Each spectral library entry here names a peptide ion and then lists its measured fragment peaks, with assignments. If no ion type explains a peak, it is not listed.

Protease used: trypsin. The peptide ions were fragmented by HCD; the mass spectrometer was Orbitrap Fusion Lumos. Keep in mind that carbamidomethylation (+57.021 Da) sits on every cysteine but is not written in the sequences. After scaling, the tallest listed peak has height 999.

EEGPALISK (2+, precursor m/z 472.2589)
127.086/122 (int. GP-CO)
129.102/204 (y(1)-H2O)
130.086/78 (y(1)-NH3)
147.114/308 (y(1))
155.082/83 (int. GP)
199.181/257 (int. LI-CO)
216.135/86 (y(2)-H2O)
226.120/90 (int. GPA)
227.175/156 (int. LI)
231.099/308 (a(2))
234.145/610 (y(2))
241.083/390 (b(2)-H2O)
259.092/91 (b(2))
314.706/593 (y(6)²⁺)
334.701/51 (y(7)-NH3²⁺)
339.205/69 (int. GPAL)
343.216/424 (y(7)²⁺)
347.230/719 (y(3))
395.156/208 (b(4)-H2O)
460.315/457 (y(4))
466.195/419 (b(5)-H2O)
531.353/458 (y(5))
579.276/127 (b(6)-H2O)
628.407/407 (y(6))
685.427/999 (y(7))
814.465/75 (y(8))
Chance of being right: 0.99